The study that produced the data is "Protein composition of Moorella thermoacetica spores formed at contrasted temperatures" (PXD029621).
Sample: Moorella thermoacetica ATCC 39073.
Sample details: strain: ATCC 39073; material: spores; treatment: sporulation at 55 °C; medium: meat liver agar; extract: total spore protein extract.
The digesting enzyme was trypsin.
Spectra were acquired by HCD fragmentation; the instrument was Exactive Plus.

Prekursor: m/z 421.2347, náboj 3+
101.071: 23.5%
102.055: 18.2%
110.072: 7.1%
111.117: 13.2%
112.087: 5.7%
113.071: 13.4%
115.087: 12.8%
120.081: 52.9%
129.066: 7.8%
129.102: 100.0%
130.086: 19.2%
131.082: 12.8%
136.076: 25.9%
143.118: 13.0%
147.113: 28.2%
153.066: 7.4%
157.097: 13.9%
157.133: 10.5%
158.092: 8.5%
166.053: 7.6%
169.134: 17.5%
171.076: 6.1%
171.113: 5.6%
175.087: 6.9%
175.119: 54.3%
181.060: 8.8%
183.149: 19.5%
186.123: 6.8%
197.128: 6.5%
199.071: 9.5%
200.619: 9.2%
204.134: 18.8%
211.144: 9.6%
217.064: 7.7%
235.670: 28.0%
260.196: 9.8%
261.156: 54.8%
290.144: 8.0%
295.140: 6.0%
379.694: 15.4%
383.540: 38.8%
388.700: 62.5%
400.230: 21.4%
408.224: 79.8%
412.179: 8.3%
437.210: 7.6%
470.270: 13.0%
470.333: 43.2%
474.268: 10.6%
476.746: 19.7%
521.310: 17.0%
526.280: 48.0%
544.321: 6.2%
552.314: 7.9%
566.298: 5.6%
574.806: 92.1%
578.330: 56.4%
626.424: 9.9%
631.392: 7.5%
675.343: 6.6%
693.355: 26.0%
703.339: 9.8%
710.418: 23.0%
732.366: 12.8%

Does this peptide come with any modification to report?
No, none.

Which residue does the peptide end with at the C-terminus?
Arginine, written R.

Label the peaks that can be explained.
y1 at 175.119, y4 at 552.314, y7++ at 476.746, y8++ at 526.280, y9++ at 574.806, y9+++ at 383.540, b2 at 211.144, y1-NH3 at 158.092, y9-NH3++ at 566.298, b5-NH3 at 578.330, b6-NH3 at 693.355, a2 at 183.149, E immonium at 102.055, R-NH3 immonium at 112.087, Y immonium at 136.076

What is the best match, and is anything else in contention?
{"IPVERDTLYR": 0.99}